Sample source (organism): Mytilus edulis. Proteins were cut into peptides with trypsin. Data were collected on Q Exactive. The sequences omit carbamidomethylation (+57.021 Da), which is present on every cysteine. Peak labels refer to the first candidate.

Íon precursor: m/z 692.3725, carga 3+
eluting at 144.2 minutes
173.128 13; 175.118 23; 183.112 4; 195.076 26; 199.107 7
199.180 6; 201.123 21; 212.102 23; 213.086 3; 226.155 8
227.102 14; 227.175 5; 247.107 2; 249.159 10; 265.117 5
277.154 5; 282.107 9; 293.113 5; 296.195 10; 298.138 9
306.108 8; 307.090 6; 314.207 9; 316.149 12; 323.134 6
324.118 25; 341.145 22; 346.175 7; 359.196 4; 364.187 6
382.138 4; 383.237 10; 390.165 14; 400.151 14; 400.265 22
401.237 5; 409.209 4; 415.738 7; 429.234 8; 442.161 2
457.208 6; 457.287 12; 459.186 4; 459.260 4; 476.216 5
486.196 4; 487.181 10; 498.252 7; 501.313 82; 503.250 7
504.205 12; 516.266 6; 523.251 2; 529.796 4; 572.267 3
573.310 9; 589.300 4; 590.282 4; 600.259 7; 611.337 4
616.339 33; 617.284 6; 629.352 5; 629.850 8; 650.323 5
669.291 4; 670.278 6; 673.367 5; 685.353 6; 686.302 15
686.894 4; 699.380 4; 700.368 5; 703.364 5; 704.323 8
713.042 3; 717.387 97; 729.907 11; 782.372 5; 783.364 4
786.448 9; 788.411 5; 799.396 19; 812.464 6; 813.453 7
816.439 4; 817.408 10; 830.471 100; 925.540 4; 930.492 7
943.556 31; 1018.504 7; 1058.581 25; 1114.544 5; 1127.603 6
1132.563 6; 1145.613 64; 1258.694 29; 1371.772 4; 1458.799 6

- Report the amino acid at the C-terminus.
  The residue is arginine (R).

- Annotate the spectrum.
  y1 175.118
y3 400.265
y4 501.313
y5 616.339
y6 717.387
y6²⁺ 359.196
y7 830.471
y7²⁺ 415.738
y8 943.556
y9 1058.581
y9²⁺ 529.796
y10 1145.613
y10²⁺ 573.310
y11 1258.694
y11²⁺ 629.850
y12 1371.772
y13 1458.799
y13²⁺ 729.907
y14²⁺ 786.448
b2 212.102
b3 341.145
b4 504.205
b5 617.284
b6 704.323
b7 817.408
b8 930.492
y3-NH3 383.237
y6-H2O 699.380
y6-NH3 700.368
y7-H2O 812.464
y7-NH3 813.453
y8-H2O 925.540
y10-H2O 1127.603
b2-NH3 195.076
b3-H2O 323.134
b3-NH3 324.118
b4-H2O 486.196
b4-NH3 487.181
b5-NH3 600.259
b7-H2O 799.396
b10-H2O 1114.544
a4 476.216
a5 589.300
internal LS-CO 173.128
internal LS-H2O 183.112
internal TP 199.107
internal LL-CO 199.180
internal LS 201.123
internal PK 226.155
internal PE 227.102
internal LL 227.175
internal YL-CO 249.159
internal EY-CO 265.117
internal YL 277.154
internal EY 293.113
internal LSL-H2O 296.195
internal LSD-H2O 298.138
internal LSL 314.207
internal LSD 316.149
internal YLS-H2O 346.175
internal YLS 364.187
internal PEY 390.165
internal SLLS 401.237
internal LLSD 429.234
internal PEYL 503.250
internal PEYLS 590.282
internal PEYLSL 703.364

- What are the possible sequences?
  NPEYLSLLSDILTDTPKR 0.99

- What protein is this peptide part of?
  MMEL1 (MEDL_17309, A0A8S3R7I6), residues 372 to 389.

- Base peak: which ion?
  What appears at m/z 830.471 is y7, namely the last 7 residues (LTDTPKR), charge 1+.